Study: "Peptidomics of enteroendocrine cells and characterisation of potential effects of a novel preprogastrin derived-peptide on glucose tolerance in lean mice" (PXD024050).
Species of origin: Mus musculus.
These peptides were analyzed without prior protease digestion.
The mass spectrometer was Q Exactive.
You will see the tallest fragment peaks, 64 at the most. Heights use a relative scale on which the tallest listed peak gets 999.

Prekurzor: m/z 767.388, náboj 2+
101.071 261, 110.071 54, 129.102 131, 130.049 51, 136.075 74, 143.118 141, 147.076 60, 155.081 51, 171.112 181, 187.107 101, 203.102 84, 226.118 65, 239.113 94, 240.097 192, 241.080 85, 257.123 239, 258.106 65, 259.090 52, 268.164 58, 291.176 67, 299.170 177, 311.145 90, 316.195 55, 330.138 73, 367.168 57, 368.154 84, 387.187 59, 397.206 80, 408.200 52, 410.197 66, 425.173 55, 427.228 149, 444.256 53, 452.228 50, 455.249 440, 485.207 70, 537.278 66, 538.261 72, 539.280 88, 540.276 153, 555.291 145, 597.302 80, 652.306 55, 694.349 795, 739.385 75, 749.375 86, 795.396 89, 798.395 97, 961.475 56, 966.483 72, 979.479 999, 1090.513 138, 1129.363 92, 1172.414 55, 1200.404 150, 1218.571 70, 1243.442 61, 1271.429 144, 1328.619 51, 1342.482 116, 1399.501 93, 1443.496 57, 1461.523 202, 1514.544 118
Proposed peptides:
- GLQQQPSTPGPLSSH (prob. 0.99)
Formula: C65H104N20O23 | Intensity explained: 53% | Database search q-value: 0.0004 | Order not shown by the fragments: G1-L2, P6-S7, P11-L12, S13-H15
Ion assignments:
- 330.138: y3
- 540.276: y5
- 597.302: y6
- 694.349: y7
- 795.396: y8
- 979.479: y10
- 171.112: b2
- 299.170: b3
- 427.228: b4
- 555.291: b5
- 961.475: y10-H2O
- 1090.513: y11-NH3
- 1218.571: y12-NH3
- 410.197: b4-NH3
- 537.278: b5-H2O
- 538.261: b5-NH3
- 143.118: a2
- 155.081: int(PG)
- 226.118: int(QP)
- 257.123: int(QQ)
- 268.164: int(GPL)
- 539.280: int(PGPLSS)
- 101.071: imm Q
- 110.071: imm H